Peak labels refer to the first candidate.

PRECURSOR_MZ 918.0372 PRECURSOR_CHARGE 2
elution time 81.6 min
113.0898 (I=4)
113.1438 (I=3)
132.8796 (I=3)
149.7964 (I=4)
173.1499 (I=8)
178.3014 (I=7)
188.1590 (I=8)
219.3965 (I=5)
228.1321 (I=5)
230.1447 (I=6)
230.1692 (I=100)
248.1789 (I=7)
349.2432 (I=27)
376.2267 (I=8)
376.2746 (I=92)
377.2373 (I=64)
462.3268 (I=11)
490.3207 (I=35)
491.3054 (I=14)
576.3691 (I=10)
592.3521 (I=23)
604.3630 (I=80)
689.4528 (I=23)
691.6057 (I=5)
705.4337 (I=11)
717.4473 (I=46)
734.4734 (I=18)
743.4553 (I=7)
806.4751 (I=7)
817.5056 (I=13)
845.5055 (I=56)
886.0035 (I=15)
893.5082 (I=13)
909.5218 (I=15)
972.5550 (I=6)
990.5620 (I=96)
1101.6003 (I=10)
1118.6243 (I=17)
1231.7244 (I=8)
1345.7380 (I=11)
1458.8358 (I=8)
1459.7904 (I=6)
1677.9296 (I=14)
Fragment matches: 230.17: cleaved tag, 990.56: y7, 376.27: y1, 604.36: b3, 377.24: b1, 845.51: b5, 717.45: b4, 490.32: b2, 349.24: a1, 592.35: y3, 689.45: a4, 1118.62: y8, 909.52: precursor-NH3 2+, 491.31: y2, 817.51: a5, 893.51: y6, 1345.74: y10, 462.33: a2, 705.43: y4, 1101.60: y8-NH3, 576.37: a3, 1458.84: y11, 806.48: y5, 1459.79: b11, 972.56: y7-H2O, 228.13: internal IN
Ranking:
  (+229.16)-FINLQPSTLTDK(+229.16) | secure, 99%
Mods: a TMT 6/10/11-plex tag on the N-terminus and a TMT 6/10/11-plex tag on K12
Mass error: -0.4 ppm
Share of listed intensity explained: 86%
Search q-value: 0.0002
Measured neutral mass: 1834.060 Da

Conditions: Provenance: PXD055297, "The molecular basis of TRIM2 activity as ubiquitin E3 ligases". Organisms in this study: Homo sapiens and Mus musculus. The study identifies ubiquitination substrates of the E3 ligase TRIM2 with ubiquitin-specific proximity labelling and TMT proteomics in transfected HEK293-T cells, maps TMEM106B ubiquitination sites and interactors, and profiles the full proteome of wild type versus TRIM2/TRIM3 double knockout mouse stem cell-derived neurons. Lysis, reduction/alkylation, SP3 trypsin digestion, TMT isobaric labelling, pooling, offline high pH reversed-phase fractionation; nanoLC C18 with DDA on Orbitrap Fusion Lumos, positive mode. Digestion of the proteins employed trypsin. Tandem mass spectra were obtained by HCD.